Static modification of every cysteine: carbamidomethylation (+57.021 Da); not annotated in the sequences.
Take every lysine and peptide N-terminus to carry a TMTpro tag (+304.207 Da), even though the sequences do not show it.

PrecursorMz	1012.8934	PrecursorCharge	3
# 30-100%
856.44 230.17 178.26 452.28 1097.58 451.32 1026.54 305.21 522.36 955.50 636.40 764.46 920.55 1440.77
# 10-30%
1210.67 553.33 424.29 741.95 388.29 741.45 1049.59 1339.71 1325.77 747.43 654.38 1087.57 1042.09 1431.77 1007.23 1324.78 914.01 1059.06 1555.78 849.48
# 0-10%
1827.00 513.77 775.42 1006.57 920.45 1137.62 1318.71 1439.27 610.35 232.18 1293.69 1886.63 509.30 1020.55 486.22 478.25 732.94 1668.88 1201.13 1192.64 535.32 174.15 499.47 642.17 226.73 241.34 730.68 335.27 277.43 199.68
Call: FTTSDVAAIETDKEGVQNAK
Match probability: 0.99
Mods: only the fixed ones; Molecular formula: C114[13C]21H221N27[15N]6O44; Theoretical neutral mass: 3035.6597 Da; Precursor error: -0.4 ppm; Bonds covered: 18 of 19; Source protein: Hexokinase-1 (Hk1, P17710); Residues: 390-409; Species: Mus musculus
Annotation:
m/z 305.21: intact tag
m/z 424.29: a1
m/z 451.32: y1
m/z 452.28: b1
m/z 522.36: y2
m/z 535.32: b2-18
m/z 553.33: b2
m/z 636.40: y3
m/z 654.38: b3
m/z 732.94: y8-17^2+
m/z 741.45: y8^2+
m/z 741.95: y8^2+ M+1
m/z 747.43: y4-17
m/z 764.46: y4
m/z 849.48: y10^2+
m/z 856.44: b5
m/z 914.01: y11^2+
m/z 920.55: y6
m/z 955.50: b6
m/z 1007.23: parent-17^3+
m/z 1026.54: b7
m/z 1049.59: y7
m/z 1059.06: b14^2+
m/z 1087.57: b15^2+
m/z 1097.58: b8
m/z 1192.64: b9-18
m/z 1201.13: b17^2+
m/z 1210.67: b9
m/z 1293.69: b19^2+
m/z 1339.71: b10
m/z 1440.77: b11
m/z 1555.78: b12
m/z 1827.00: y11

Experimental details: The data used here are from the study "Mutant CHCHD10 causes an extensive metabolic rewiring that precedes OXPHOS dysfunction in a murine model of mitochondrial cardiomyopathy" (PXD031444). Species of origin: Mus musculus. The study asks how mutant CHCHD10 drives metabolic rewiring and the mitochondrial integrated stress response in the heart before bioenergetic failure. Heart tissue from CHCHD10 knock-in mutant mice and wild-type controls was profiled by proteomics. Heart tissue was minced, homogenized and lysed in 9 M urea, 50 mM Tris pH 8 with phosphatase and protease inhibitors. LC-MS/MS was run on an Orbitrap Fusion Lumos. Recorded for this sample: material: heart. Cleavage enzyme: trypsin. MS/MS on Orbitrap Fusion Lumos, fragmentation by HCD.